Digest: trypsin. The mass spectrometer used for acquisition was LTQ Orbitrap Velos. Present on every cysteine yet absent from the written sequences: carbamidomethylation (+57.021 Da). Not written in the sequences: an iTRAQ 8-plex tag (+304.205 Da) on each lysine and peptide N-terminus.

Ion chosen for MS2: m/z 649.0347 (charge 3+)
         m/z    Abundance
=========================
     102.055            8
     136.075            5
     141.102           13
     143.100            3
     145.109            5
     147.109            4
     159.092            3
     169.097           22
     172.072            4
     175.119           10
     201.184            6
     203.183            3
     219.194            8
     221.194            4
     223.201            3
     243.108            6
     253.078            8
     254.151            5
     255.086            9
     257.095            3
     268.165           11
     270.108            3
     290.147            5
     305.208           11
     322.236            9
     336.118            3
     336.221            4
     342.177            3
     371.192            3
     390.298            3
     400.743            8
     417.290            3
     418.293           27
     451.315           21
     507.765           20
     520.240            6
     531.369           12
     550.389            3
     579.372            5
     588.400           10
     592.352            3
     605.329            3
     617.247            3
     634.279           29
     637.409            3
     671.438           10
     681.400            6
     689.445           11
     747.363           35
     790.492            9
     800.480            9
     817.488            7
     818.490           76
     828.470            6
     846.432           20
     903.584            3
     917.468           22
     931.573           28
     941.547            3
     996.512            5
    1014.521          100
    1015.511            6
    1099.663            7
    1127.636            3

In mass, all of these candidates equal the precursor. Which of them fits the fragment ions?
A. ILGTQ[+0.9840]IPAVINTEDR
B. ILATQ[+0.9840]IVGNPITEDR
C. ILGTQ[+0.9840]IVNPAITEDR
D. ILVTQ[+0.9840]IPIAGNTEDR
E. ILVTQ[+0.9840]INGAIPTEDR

A, peptide ILGTQ[+0.9840]IPAVINTEDR. Counting the matched b and y ions gives 15 for A, 4 for B, 10 for C, 5 for D and 4 for E.

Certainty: high, 99%
Peak labels: 1014.521 -> y9 | 818.490 -> b5 | 747.363 -> y6 | 634.279 -> y5 | 931.573 -> b6 | 418.293 -> b1 | 169.097 -> int(PA) | 917.468 -> y8 | 846.432 -> y7 | 507.765 -> y9++ | 141.102 -> int(PA-CO) | 268.165 -> int(PAV) | 689.445 -> b4 | 175.119 -> y1 | 671.438 -> b4-H2O | 588.400 -> b3 | 800.480 -> b5-H2O | 790.492 -> a5 | 102.055 -> imm. E | 1099.663 -> b8 | 520.240 -> y4 | 290.147 -> y2 | 996.512 -> y9-H2O | 903.584 -> a6 | 617.247 -> y5-NH3 | 390.298 -> a1